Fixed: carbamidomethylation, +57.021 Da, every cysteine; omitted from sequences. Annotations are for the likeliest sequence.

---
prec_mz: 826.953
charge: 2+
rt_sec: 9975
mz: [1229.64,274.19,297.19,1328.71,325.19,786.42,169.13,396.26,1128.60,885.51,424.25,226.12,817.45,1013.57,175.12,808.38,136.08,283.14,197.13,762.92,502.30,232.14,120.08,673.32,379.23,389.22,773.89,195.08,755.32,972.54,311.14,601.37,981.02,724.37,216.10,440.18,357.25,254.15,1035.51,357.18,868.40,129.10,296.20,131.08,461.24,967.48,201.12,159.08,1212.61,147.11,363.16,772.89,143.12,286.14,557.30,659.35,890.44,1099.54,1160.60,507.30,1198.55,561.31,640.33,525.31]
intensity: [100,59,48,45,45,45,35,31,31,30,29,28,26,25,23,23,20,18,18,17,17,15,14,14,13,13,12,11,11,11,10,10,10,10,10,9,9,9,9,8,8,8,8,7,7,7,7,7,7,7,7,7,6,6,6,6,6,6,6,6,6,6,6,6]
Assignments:
mz,ion
1229.64,y11
274.19,y2
297.19,a4
1328.71,y12
325.19,b4
169.13,int(PV-CO)
396.26,a5
1128.60,y10
885.51,y8
424.25,b5
226.12,b3
1013.57,y9
175.12,y1
808.38,b9-NH3
197.13,int(PV)
762.92,y14++
502.30,y4
389.22,y3
601.37,y5
254.15,int(GPV)
1035.51,b11-NH3
296.20,int(PVV)
201.12,int(VT)
1212.61,y11-NH3
640.33,b7
525.31,b6
Best match: AGPVVTDQGNLVLDVR, 99%
Formula: C71H121N21O24 | Intensity explained: 63% | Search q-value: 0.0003 | Order taken from the database: A1-G2, G9-L11

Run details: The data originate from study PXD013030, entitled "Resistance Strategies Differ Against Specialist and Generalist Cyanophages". Experimental condition: organism: Synechococcus; treatment: cyanophage infection. Proteolytic enzyme: trypsin. For these measurements the instrument was Q Exactive and fragmentation was done by HCD.